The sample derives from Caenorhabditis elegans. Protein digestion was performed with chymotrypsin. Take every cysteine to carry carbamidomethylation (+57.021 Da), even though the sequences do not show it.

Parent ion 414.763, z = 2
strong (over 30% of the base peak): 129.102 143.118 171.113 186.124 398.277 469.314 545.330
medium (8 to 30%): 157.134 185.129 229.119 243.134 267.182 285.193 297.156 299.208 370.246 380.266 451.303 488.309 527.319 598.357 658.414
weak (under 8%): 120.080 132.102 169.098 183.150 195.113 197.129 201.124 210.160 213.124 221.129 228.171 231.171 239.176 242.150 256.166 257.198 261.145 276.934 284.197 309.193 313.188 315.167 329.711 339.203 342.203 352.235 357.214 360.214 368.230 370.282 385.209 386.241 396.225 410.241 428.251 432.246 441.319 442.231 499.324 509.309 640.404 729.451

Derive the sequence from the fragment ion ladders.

The precursor sits at m/z 414.763 with charge 2+, so the neutral mass is 827.511 Da.

y ladder as read from the C-terminus, with water plus a proton (19.018) as the base:
y1 132.102: +113.084 = L/I
y2 261.145: +129.043 = E
y3 360.214: +99.069 = V
y4 488.309: +128.095 = K
y5 545.330: +57.021 = G
y6 658.414: +113.084 = L/I
y7 729.451: +71.037 = A
Last y ion to whole peptide (MH+): 99.07 = V

b series, N-terminal residue first, counted from a proton (1.007):
b2 171.113: +170.106 = a gap consistent with A + V, or G + L/I
b3 284.197: +113.084 = L/I
b5 469.314: +185.117 = a gap consistent with G + K
The last b ion falls 341.19 short of MH+ minus water, which corresponds to a stretch that the mass alone does not identify

Spectrum assigned to VAIGKVEL (calc. 827.512 Da). Telling L from I takes more than these masses.

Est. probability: 0.99
Peak assignments:
y1 +L 132.102
y2 +E 261.145
y3 +V 360.214
y4 +K 488.309
y5 +G 545.330
y6 +I 658.414
y6(2+) 329.711
y7 +A 729.451
b2 +VA 171.113
b3 +I 284.197
b5 +GK 469.314
y2-H2O 243.134
y3-H2O 342.203
y5-H2O 527.319
y6-H2O 640.404
b5-H2O 451.303
a2 143.118
a5 441.319
int(AIG) 242.150
int(GKV) 285.193
int(IGK) 299.208
int(KVE-H2O) 339.203
int(KVE) 357.214
int(AIGK) 370.246
int(IGKV) 398.277